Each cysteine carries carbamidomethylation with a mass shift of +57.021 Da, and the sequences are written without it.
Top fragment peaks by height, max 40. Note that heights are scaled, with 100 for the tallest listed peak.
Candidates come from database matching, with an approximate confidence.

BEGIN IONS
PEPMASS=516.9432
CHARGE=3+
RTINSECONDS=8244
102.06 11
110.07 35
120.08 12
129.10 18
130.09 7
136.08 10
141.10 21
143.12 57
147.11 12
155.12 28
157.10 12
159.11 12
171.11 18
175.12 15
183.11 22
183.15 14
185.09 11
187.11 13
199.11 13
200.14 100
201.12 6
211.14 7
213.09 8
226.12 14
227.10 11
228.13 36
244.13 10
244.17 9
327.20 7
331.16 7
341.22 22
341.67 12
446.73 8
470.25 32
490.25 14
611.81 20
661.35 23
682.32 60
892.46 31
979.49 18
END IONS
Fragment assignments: 175.12 y(1) +R | 470.25 y(4) +HTG | 682.32 y(6) +PD | 341.67 y(6)++ | 892.46 y(8) +PI | 446.73 y(8)++ | 979.49 y(9) +S | 490.25 y(9)++ | 611.81 y(12)++ +GSV | 661.35 y(13)++ +V | 228.13 b(2) +NI | 327.20 b(3) +V | 200.14 a(2) | 129.10 int. VG-CO | 157.10 int. VG | 159.11 int. SV-CO | 183.15 int. PI-CO | 185.09 int. SP | 187.11 int. SV | 211.14 int. PI | 213.09 int. PD | 226.12 int. VGS-H2O | 244.13 int. VGS | 331.16 int. GSVS | 110.07 imm(H)
Best match: NIVGSVSPIPDHTGR - secure, 99%
PTMs: none
Formula: C66H109N21O22
Monoisotopic mass: 1547.8056 Da
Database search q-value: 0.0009
Precursor neutral mass: 1547.808 Da
Peptide ends: one end was not made by the enzyme

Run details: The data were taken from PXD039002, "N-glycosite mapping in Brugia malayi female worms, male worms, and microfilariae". Sample: Brugia malayi. Sample details: material: whole worms; time: adult male; treatment: PNGase F deglycosylation in 18O water; extract: total tryptic peptides (no enrichment). enzyme=trypsin. MS instrument: Q Exactive.